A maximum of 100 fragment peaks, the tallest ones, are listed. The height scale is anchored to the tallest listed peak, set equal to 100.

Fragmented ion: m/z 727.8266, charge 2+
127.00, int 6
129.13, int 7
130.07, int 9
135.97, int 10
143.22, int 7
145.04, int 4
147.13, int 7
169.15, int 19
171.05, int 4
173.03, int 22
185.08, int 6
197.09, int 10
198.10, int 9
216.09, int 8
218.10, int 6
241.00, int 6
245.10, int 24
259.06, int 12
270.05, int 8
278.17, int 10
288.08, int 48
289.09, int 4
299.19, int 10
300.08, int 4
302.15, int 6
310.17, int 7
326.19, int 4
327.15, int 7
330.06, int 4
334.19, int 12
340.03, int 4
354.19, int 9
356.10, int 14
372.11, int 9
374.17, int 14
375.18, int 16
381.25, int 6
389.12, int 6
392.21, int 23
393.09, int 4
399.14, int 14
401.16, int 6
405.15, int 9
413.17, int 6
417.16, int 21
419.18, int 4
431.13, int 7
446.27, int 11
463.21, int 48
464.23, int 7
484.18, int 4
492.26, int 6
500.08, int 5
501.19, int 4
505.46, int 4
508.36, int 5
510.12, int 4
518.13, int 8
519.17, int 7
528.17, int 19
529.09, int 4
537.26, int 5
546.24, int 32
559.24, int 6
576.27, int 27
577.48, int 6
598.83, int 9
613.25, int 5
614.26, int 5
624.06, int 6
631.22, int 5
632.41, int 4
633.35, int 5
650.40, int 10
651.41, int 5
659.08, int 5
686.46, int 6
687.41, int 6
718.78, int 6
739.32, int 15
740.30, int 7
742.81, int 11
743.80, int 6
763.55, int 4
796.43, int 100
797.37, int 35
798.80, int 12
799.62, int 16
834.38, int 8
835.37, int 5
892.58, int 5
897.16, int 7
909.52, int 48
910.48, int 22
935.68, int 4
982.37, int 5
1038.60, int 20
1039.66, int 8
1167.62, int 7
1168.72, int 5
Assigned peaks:
m/z 147.13: y(1) +K
m/z 278.17: y(2) +M
m/z 392.21: y(3) +N
m/z 463.21: y(4) +A
m/z 576.27: y(5) +I
m/z 739.32: y(6) +Y
m/z 796.43: y(7) +G
m/z 909.52: y(8) +I
m/z 1038.60: y(9) +E
m/z 1167.62: y(10) +E
m/z 173.03: b(2) +DG
m/z 288.08: b(3) +D
m/z 417.16: b(4) +E
m/z 546.24: b(5) +E
m/z 129.13: y(1)-H2O
m/z 130.07: y(1)-NH3
m/z 374.17: y(3)-H2O
m/z 375.18: y(3)-NH3
m/z 270.05: b(3)-H2O
m/z 399.14: b(4)-H2O
m/z 528.17: b(5)-H2O
m/z 145.04: a(2)
m/z 389.12: a(4)
m/z 518.13: a(5)
m/z 631.22: a(6)
m/z 135.97: imm. Y
m/z 393.09: y(3) 13C
m/z 464.23: y(4) 13C
m/z 529.09: b(5)-H2O 13C
m/z 740.30: y(6) 13C
m/z 797.37: y(7) 13C
m/z 910.48: y(8) 13C
m/z 1039.66: y(9) 13C
m/z 1168.72: y(10) 13C
First choice: DGDEEIGYIANMK
Certainty: firm, 99%
Competing matches: none close
Modified residues: none
Theoretical neutral mass: 1453.6395 Da
Mass error: -0.6 ppm
Bond coverage: 11 of 12
Protein match: Glycoside hydrolase family 43 (Ccel_1011, B8I9B3)
Position in protein: 373-385
Species: Ruminiclostridium cellulolyticum

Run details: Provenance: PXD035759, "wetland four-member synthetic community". Sample details: organism: Ruminiclostridium cellulolyticum + Desulfovibrio vulgaris + Methanospirillum hungatei + Methanosaeta concilii; strain: H10 + Hildenborough + JF-1 + GP6; material: cells (quad-culture cell pellet); medium: modified VM medium with 10 g/L cellulose. The proteins had been digested by trypsin. Spectra from LTQ Orbitrap Elite, fragmentation method HCD. Fragment m/z values are accurate only to about 0.5.